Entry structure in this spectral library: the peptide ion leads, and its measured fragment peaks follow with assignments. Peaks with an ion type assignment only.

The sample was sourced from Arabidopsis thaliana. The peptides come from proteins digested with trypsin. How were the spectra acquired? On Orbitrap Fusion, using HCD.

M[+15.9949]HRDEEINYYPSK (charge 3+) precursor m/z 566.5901
110.071	107 "immonium H"
129.102	153 "y1-H2O"
130.086	125 "y1-NH3"
136.075	557 "immonium Y"
147.113	173 "y1"
234.145	219 "y2"
313.187	126 "y3-H2O"
331.198	999 "y3"
343.141	117 "b5(2+)"
407.662	506 "b6(2+)"
464.203	113 "b7(2+)"
487.206	289 "internal DEEI"
494.261	218 "y4"
521.226	357 "b8(2+)"
602.755	105 "b9(2+)"
603.258	116 "b9(2+) 13C"
657.325	174 "y5"
685.280	89 "b5"
750.320	193 "b6-CH4SO"
771.370	258 "y6"
814.317	469 "b6"
927.404	96 "b7"
1041.439	138 "b8"
Posterior probability: 90%
Lower-ranked matches: MH[+15.9949]RDEEINYYPSK (10%)